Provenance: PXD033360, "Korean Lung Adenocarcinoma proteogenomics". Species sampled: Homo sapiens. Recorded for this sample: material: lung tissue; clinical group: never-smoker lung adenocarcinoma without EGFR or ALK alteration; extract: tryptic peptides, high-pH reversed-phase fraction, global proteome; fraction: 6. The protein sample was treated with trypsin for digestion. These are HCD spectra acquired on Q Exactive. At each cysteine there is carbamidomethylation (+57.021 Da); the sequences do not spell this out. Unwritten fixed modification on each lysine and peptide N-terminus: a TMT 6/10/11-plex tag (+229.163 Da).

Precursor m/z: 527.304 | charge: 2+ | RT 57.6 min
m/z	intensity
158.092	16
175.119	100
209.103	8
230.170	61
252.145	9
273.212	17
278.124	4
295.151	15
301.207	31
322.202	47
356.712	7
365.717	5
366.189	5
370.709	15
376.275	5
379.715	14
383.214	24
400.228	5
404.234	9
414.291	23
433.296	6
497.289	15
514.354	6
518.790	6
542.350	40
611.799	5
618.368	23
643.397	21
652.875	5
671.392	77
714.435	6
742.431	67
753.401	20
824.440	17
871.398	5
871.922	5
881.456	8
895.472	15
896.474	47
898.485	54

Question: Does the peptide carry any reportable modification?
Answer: No.

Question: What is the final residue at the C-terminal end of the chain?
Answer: R, that is, arginine.

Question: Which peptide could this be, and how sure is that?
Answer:
  ALQEAHR, 0.99

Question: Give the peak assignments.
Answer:
  158.092 y1-NH3
  175.119 y1
  209.103 internal AH
  230.170 cleaved tag
  273.212 a1
  295.151 y2-NH3
  301.207 b1
  366.189 y3-NH3
  383.214 y3
  414.291 b2
  514.354 a3
  518.790 p-NH3 2+
  542.350 b3
  643.397 a4
  671.392 b4
  714.435 a5
  742.431 b5
  753.401 y6